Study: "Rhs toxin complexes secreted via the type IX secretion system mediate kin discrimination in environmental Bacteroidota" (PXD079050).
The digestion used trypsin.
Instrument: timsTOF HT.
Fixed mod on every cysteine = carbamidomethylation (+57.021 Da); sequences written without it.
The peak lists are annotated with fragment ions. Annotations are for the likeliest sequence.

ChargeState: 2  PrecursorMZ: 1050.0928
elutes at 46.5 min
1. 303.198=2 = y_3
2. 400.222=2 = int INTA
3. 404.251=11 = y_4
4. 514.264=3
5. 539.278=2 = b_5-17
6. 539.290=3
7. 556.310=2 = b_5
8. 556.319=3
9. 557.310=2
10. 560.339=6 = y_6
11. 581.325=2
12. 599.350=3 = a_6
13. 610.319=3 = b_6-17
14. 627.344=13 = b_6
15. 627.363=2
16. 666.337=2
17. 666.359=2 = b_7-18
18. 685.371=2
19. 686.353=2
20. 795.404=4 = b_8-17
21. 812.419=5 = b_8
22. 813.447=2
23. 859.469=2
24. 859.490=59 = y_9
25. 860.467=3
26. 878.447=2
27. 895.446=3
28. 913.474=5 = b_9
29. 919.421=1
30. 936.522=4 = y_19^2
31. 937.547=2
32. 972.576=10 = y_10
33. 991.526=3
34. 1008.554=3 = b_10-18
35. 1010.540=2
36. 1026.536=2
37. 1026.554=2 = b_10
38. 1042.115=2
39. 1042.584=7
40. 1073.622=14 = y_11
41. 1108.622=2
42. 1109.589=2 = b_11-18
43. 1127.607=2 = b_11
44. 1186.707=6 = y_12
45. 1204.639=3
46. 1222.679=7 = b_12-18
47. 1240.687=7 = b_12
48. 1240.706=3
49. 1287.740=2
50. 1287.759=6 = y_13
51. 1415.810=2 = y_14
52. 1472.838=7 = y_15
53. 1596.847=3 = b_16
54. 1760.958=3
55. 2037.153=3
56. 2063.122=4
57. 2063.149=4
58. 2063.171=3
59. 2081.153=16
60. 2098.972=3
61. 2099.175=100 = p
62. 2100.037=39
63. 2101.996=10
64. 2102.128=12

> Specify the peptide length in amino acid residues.
A total of 21 residues.

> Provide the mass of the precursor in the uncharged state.
In daltons, 2098.171, from (m/z − 1.00728) × 2.

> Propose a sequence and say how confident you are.
LNINTAGQTLTLPTTGVTVGK (very strong)

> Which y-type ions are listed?
y3, y4, y6, y9, y10, y11, y12, y13, y14, y15 and y19.